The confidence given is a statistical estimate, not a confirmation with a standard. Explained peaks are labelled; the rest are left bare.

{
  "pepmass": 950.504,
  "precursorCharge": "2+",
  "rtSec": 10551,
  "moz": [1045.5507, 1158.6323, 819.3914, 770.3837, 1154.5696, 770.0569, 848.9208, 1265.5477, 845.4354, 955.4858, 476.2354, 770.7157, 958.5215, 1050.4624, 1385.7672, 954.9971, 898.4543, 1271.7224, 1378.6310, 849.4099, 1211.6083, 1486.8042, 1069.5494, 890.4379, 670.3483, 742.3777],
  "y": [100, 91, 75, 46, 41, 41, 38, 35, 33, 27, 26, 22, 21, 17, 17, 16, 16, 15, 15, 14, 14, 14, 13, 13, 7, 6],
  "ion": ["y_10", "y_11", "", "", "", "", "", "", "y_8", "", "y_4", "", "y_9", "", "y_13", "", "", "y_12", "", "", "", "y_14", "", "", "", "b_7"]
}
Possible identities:
#1 VADQTNLLSLNAAIEAEK [high]
Mods: none | Chemical formula: C81H138N22O30 | Theoretical neutral mass: 1898.9949 Da | Intensity explained: 42% | Measured neutral mass: 1898.993 Da | Residues the ladder does not order: V1-Q4, N11-I14, E15-K18

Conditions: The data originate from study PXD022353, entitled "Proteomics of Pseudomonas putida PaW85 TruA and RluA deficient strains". Biological source: Pseudomonas putida KT2440. Conditions of this sample: strain: PaW85 (KT2440 isogenic); material: whole cells; genotype: rluA deletion; medium: M9 glucose + casamino acids; time: mid-log phase. Enzymatic digestion was performed using trypsin. Mass spectrometer: LTQ Orbitrap XL.